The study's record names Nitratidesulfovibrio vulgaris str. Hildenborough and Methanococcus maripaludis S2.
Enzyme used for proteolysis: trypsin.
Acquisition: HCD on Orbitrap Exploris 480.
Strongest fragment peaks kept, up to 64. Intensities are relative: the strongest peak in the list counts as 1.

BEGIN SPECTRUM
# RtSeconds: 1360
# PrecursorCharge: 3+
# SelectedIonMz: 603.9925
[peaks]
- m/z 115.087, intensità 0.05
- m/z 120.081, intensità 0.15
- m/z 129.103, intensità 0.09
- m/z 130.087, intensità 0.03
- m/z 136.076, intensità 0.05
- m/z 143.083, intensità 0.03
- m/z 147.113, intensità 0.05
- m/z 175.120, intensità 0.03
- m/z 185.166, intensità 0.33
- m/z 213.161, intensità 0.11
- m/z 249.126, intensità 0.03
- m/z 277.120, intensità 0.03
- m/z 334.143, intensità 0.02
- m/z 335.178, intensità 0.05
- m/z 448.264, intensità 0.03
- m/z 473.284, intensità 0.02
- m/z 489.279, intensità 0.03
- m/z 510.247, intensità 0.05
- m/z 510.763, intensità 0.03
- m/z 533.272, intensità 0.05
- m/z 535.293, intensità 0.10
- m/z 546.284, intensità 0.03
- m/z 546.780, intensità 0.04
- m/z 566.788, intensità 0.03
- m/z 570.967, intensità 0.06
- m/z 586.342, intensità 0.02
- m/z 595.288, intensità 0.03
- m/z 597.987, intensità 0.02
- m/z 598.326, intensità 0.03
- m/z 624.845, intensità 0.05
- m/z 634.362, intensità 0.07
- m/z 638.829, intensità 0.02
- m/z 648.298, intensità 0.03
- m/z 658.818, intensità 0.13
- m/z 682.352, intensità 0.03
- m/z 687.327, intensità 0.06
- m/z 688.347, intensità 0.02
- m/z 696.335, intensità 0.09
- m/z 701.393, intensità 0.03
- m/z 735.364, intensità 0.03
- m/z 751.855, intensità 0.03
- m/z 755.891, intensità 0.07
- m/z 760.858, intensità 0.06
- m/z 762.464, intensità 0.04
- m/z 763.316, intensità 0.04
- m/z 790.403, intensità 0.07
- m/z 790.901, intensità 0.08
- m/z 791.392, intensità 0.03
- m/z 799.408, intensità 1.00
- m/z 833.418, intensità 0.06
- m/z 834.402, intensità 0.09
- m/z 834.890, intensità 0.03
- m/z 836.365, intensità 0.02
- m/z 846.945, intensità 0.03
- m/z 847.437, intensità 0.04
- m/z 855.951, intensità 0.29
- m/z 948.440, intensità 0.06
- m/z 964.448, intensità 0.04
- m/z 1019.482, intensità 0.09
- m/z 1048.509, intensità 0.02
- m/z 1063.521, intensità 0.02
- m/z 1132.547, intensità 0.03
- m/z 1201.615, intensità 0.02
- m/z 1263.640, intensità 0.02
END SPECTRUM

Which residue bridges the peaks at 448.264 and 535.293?
That is a gap of 87.029, so it matches serine (S) (residue mass 87.032).

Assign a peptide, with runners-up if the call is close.
1. VLSFDRDSQKVSLGMK (confidence 99%)

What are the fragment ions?
120.08 is immonium F, 129.10 is y1-18, 130.09 is y1-17, 147.11 is y1, 185.17 is a2, 213.16 is b2, 335.18 is y3, 448.26 is y4, 489.28 is y9(2+), 533.27 is y14(3+), 535.29 is y5, 570.97 is y15(3+), 597.99 is precursor-18(3+), 598.33 is precursor-18(3+)+i, 624.85 is y11(2+), 634.36 is y6, 682.35 is y12(2+), 755.89 is y13(2+), 762.46 is y7, 790.40 is y14-18(2+), 790.90 is y14-17(2+), 799.41 is y14(2+), 833.42 is b7, 846.95 is y15-18(2+), 847.44 is y15-17(2+), 855.95 is y15(2+), 1048.51 is b9